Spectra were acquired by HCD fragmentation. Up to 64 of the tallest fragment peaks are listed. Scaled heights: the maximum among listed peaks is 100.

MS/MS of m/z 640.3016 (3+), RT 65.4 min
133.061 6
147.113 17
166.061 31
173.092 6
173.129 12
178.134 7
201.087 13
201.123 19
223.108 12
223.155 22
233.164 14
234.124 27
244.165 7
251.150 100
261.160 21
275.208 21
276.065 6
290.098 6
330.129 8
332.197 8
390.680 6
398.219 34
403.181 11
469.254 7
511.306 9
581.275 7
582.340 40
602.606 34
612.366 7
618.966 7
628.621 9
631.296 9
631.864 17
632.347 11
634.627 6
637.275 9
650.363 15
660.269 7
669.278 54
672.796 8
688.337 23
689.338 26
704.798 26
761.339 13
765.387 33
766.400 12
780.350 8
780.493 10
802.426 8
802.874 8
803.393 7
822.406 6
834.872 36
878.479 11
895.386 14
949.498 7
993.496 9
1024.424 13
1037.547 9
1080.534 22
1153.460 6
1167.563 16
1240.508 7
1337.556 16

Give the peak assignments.
b2 251.150; y11^2 669.278; b5 582.340; y14^2 834.872; y15^3 602.606; b3 398.219; y12^2 704.798; a2 223.155; y2 275.208; int. FL 261.160; y1 147.113; y11 1337.556; y7 895.386; int. FL-28 233.164; y13^2 761.339; y8 1024.424; b4 511.306; y6 780.350; y12-64^2 672.796; int. FLA 332.197; y14-64^2 802.874; int. HFLA 469.254; y11-18^2 660.269; y10 1240.508; precursor-64^3 618.966; precursor-17^3 634.627; y6^2 390.680; y9 1153.460

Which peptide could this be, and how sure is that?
{"LHFLAPSEEDEM(ox)NDKK": "99%"}